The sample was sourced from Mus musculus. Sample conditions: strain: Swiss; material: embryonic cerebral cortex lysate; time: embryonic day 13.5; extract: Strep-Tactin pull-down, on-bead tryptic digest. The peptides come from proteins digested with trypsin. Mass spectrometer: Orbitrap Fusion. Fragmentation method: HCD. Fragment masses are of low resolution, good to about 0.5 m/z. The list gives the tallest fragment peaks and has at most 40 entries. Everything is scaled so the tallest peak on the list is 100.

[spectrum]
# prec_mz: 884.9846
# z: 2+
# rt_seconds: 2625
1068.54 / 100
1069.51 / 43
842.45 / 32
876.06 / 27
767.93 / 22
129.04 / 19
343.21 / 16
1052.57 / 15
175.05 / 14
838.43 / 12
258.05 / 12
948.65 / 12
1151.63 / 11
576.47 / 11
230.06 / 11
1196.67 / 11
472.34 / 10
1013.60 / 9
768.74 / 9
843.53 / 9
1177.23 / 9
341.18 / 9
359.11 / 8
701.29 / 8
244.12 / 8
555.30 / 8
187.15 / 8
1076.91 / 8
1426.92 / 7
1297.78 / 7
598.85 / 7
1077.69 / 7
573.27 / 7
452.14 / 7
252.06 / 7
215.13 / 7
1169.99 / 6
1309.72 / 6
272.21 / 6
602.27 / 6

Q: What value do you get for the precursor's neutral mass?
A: The expression (m/z − 1.00728) × 2 evaluates to 1767.955 Da.

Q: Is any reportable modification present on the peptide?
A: Negative.

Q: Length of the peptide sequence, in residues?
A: 15 residues long.

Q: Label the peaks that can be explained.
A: 175.05 (y1), 842.45 (y7), 1068.54 (y9), 1196.67 (y10), 598.85 (y10^2+), 1297.78 (y11), 1426.92 (y12), 215.13 (b2), 343.21 (b3), 472.34 (b4), 573.27 (b5), 701.29 (b6), 555.30 (b5-H2O), 187.15 (a2), 876.06 (prec-H2O^2+), 843.53 (y7 13C), 1069.51 (y9 13C)

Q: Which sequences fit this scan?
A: TLQETKPEPPVNFLR
Estimated probability: 99%
Alternatives: none close

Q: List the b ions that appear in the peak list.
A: b2, b3, b4, b5 and b6.

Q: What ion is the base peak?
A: mz=1068.54; ion=y9; description=the last 9 residues (PEPPVNFLR), charge 1+

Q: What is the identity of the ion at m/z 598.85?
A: The peak at m/z 598.85 is y10^2+: the last 10 residues (KPEPPVNFLR), charge 2+.